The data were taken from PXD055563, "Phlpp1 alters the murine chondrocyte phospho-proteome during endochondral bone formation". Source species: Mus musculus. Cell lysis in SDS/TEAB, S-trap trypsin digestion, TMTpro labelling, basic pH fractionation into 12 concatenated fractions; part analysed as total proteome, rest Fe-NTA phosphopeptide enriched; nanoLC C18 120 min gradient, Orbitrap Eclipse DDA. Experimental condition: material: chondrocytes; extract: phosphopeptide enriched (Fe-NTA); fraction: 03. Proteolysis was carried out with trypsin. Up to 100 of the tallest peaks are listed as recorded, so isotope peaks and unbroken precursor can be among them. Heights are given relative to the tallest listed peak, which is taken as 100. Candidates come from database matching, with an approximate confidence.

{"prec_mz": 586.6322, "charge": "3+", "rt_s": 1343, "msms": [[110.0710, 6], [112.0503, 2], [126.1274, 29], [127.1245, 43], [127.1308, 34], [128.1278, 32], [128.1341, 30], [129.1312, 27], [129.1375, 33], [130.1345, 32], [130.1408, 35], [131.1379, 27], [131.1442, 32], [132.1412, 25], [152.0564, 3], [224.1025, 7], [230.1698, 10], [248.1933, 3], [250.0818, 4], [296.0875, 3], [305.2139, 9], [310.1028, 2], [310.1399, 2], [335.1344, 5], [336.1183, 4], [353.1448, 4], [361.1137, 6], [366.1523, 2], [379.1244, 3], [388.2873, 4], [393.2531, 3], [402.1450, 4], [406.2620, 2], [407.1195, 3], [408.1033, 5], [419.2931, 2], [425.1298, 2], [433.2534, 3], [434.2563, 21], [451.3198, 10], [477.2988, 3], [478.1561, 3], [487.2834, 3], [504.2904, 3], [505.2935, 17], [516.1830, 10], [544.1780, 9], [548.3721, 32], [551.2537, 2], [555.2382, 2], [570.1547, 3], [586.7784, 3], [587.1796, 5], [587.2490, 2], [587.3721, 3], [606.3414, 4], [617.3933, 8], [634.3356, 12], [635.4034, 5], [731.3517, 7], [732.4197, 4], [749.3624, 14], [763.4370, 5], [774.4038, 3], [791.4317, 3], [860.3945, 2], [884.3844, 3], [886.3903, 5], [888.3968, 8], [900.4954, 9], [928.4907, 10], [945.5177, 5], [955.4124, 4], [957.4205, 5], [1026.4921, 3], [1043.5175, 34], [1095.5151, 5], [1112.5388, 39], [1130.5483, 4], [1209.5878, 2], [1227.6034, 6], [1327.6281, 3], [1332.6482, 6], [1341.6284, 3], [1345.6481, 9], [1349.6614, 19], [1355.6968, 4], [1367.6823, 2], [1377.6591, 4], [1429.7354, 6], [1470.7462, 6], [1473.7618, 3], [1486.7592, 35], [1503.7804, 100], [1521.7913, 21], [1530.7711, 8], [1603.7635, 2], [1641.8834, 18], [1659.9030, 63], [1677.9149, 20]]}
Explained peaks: 451.3198 [y1 +K(tmtpro)] | 548.3721 [y2 +P] | 791.4317 [b4] | 928.4907 [b5 +H] | 1043.5175 [b6 +D] | 617.3933 [y3-H3PO4] | 732.4197 [y4-H3PO4] | 774.4038 [b4-NH3] | 1026.4921 [b6-NH3] | 1112.5388 [b7-H3PO4] | 1209.5878 [b8-H3PO4] | 763.4370 [a4] | 900.4954 [a5] | 110.0710 [Imm-H] | 305.2139 [cleaved tag] | 126.1274 [tag reporter] | 127.1245 [tag reporter] | 127.1308 [tag reporter] | 128.1278 [tag reporter] | 128.1341 [tag reporter] | 129.1312 [tag reporter] | 129.1375 [tag reporter] | 130.1345 [tag reporter] | 130.1408 [tag reporter] | 131.1379 [tag reporter] | 131.1442 [tag reporter] | 132.1412 [tag reporter]
ID: (tmtpro)-RENSHDS(ph)PK(tmtpro) [98%]
Elemental formula: C58[13C]14H119N18[15N]4O26P
Precursor mass error: -0.4 ppm
Explained intensity: 48%
Backbone bonds with an ion: 5 of 8
Species: Mus musculus
Precursor neutral mass: 1756.875 Da